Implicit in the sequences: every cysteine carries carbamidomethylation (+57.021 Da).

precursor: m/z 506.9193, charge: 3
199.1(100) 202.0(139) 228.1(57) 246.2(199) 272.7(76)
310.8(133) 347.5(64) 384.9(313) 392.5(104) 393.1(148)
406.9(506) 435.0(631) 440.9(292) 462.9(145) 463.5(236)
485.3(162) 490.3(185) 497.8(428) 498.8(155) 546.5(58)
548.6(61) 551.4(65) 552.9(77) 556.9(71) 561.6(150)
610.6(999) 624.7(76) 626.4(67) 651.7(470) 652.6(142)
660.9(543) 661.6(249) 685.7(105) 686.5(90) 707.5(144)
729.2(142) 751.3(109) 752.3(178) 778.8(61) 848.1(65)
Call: TPTPE[Methyl]PFDSETRK
Reliability: fairly high
Formula: C66H103N17O24 | Precursor error: -0.1 ppm | Explained intensity: 26% | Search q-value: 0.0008 | Protein: Nuclear receptor-binding protein 2 (NRBP2, Q9NSY0) | Neutral mass: 1517.736 Da
Annotation:
| m/z | ion |
|---|---|
| 490.3 | y8++ |
| 610.6 | y10++ |
| 660.9 | y11++ |
| 199.1 | b2 |
| 393.1 | b7++ |
| 552.9 | y9-H2O++ |

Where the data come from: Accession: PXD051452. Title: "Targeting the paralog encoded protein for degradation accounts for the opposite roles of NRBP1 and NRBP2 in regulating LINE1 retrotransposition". This sample is of Homo sapiens origin. Sample conditions: strain: MCF-7; material: cells; extract: immunoprecipitate, in-gel trypsin digest. The protease used was trypsin. The fragment scans are low resolution (about ±0.5 m/z).